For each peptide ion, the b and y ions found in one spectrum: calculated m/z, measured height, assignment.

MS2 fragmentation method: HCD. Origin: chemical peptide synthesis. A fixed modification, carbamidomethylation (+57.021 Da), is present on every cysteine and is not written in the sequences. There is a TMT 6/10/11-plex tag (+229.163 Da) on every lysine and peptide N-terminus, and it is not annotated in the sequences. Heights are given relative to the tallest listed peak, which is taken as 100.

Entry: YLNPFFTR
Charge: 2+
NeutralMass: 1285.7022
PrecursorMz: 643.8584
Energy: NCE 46
mz_array: [175.119, 276.167, 391.203, 393.234, 423.235, 506.318, 570.303, 620.361, 667.356, 717.413, 781.399, 864.482, 894.483]
intensity_array: [40, 8, 3, 54, 5, 42, 2, 100, 13, 5, 4, 3, 4]
annotation: ["y1", "y2", "y6++", "b1", "y3", "b2", "y4", "b3", "y5", "b4", "y6", "b5", "y7"]

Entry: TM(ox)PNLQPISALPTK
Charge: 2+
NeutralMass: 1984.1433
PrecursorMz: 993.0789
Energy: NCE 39
mz_array: [331.218, 376.276, 477.323, 478.253, 528.337, 574.376, 687.460, 689.349, 758.497, 802.433, 845.529, 930.492, 958.613, 1055.666, 1183.725]
intensity_array: [25, 34, 5, 13, 2, 100, 15, 4, 6, 5, 11, 9, 2, 18, 2]
annotation: ["b1", "y1", "y2", "b2", "y8++", "y3", "y4", "b4", "y5", "b5", "y6", "b6", "y7", "y8", "y9"]

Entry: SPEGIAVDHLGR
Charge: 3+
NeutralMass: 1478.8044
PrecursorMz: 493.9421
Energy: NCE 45
mz_array: [175.119, 232.140, 241.645, 299.159, 317.202, 345.224, 348.693, 414.255, 482.283, 543.298, 582.312, 597.310, 600.319, 696.379, 713.403, 767.416, 784.440, 937.521, 998.536]
intensity_array: [30, 29, 22, 8, 100, 37, 3, 2, 70, 34, 4, 21, 96, 10, 18, 11, 6, 1, 1]
annotation: ["y1", "y2", "y4++", "y5++", "b1", "y3", "y6++", "b2", "y4", "b3", "y11++", "y5", "b4", "y6", "b5", "y7", "b6", "y9", "b8"]

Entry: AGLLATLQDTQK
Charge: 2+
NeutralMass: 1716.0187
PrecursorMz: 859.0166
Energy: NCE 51
mz_array: [301.207, 358.229, 376.276, 471.313, 504.334, 584.397, 605.382, 655.434, 720.409, 756.482]
intensity_array: [45, 100, 15, 78, 5, 38, 6, 20, 1, 5]
annotation: ["b1", "b2", "y1", "b3", "y2", "b4", "y3", "b5", "y4", "b6"]

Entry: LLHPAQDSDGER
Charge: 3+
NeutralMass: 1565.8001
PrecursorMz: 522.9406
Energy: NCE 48
mz_array: [175.119, 297.202, 304.162, 343.254, 345.729, 361.183, 381.247, 456.338, 476.210, 563.242, 593.397, 678.269, 806.328, 877.365, 974.417]
intensity_array: [30, 7, 2, 100, 1, 52, 1, 75, 2, 17, 18, 5, 3, 7, 2]
annotation: ["y1", "b3++", "y2", "b1", "b4++", "y3", "b5++", "b2", "y4", "y5", "b3", "y6", "y7", "y8", "y9"]

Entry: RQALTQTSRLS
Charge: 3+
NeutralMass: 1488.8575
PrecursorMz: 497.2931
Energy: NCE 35
mz_array: [106.050, 193.639, 219.134, 257.669, 293.187, 349.729, 375.235, 400.253, 462.267, 464.282, 514.806, 558.322, 563.315, 585.367, 636.373, 691.373, 792.421, 905.505, 976.542]
intensity_array: [20, 20, 16, 22, 40, 35, 9, 33, 62, 56, 51, 53, 95, 13, 13, 69, 100, 16, 13]
annotation: ["y1", "b1++", "y2", "b2++", "b3++", "b4++", "y3", "b5++", "y4", "b6++", "b7++", "b8++", "y5", "b3", "b9++", "y6", "y7", "y8", "y9"]